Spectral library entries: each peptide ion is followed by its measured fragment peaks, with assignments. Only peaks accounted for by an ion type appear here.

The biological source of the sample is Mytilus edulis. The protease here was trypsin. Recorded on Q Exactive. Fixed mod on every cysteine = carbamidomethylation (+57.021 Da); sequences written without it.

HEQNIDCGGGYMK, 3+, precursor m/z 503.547
{104.053, 47} imm(M)
{110.071, 329} imm(H)
{129.102, 141} y1-18
{130.086, 99} y1-17
{133.042, 163} imm(C(cam))
{136.075, 240} imm(Y)
{147.112, 160} y1
{229.117, 43} int ID
{239.113, 90} a2
{249.096, 89} b2-18
{260.141, 32} y2-18
{267.108, 433} b2
{276.063, 31} int DC
{278.112, 68} int GGY
{278.152, 216} y2
{332.100, 56} int CGGG
{335.134, 78} int GGGY
{360.648, 37} b6-17^2
{377.155, 329} b3-18
{386.657, 33} y7^2
{395.165, 238} b3
{441.216, 111} y3
{481.214, 140} y4-17
{491.196, 40} b4-18
{492.183, 119} b4-17
{498.236, 101} y4
{509.208, 999} b4
{555.258, 199} y5
{594.294, 61} a5
{605.267, 38} b5-17
{612.279, 436} y6
{622.291, 138} b5
{737.318, 152} b6
{772.307, 351} y7
{869.326, 80} y8-18
{887.335, 299} y8
P(correct): 0.99

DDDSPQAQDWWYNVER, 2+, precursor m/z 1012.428
{175.119, 214} y1
{226.119, 269} int PQ
{297.154, 129} int PQA
{304.161, 179} y2
{346.087, 144} b3
{403.233, 192} y3
{433.121, 181} b4
{517.272, 141} y4
{540.238, 133} int PQAQD
{680.334, 626} y5
{866.416, 620} y6
{1052.494, 947} y7
{1167.523, 739} y8
{1295.588, 668} y9
{1366.624, 999} y10
{1591.740, 258} y12
P(correct): 0.99

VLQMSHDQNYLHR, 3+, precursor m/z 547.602
{136.075, 959} imm(Y)
{175.119, 886} y1
{185.164, 917} a2
{312.177, 304} y2
{541.760, 484} y8^2
{585.273, 338} y9^2
{650.791, 315} y10^2
{656.312, 341} b11-18^2
{702.363, 361} y5
{705.818, 498} y11-18^2
{706.312, 999} y11-17^2
{830.426, 655} y6
{945.452, 988} y7
{1082.506, 294} y8
{1169.523, 578} y9
P(correct): 0.99